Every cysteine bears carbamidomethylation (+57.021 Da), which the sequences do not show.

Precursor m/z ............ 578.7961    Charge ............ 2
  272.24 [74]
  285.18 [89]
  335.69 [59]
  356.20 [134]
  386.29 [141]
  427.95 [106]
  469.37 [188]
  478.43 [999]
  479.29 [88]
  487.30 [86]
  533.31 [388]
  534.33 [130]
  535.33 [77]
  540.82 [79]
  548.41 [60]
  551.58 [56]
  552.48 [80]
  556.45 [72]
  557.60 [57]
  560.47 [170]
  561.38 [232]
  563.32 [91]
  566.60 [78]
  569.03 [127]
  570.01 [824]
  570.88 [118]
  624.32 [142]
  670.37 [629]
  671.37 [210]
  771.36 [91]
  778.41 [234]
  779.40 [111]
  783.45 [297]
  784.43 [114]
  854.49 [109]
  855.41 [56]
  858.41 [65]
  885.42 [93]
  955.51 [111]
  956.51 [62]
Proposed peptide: SNTALHFNPR 99%
PTMs: none
Calculated mass: 1155.5785 Da
Matched intensity: 74%
Precursor neutral mass: 1155.578 Da
Residues the ladder does not order: S1-N2, P9-R10
Assigned peaks: 272.24 = y2 +PR | 386.29 = y3 +N | 533.31 = y4 +F | 670.37 = y5 +H | 335.69 = y5^2 | 783.45 = y6 +L | 854.49 = y7 +A | 427.95 = y7^2 | 955.51 = y8 +T | 478.43 = y8^2 | 487.30 = b5 | 624.32 = b6 +H | 771.36 = b7 +F | 885.42 = b8 +N | 285.18 = b3-18 | 356.20 = b4-18 | 469.37 = y8-18^2 or b5-18 | 570.01 = precursor-18^2 | 534.33 = y4 M+1 | 671.37 = y5 M+1 | 784.43 = y6 M+1 | 855.41 = y7 M+1 | 956.51 = y8 M+1

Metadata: The analysed material came from Magallana gigas. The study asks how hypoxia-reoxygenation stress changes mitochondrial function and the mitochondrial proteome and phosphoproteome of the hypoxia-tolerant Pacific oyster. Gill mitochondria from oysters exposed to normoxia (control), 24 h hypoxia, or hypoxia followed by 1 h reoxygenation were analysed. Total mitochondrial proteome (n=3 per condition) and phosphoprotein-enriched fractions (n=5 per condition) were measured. The digest was prepared with trypsin. Fragmented by CID. Low-resolution MS/MS; allow 0.5 m/z on fragment masses.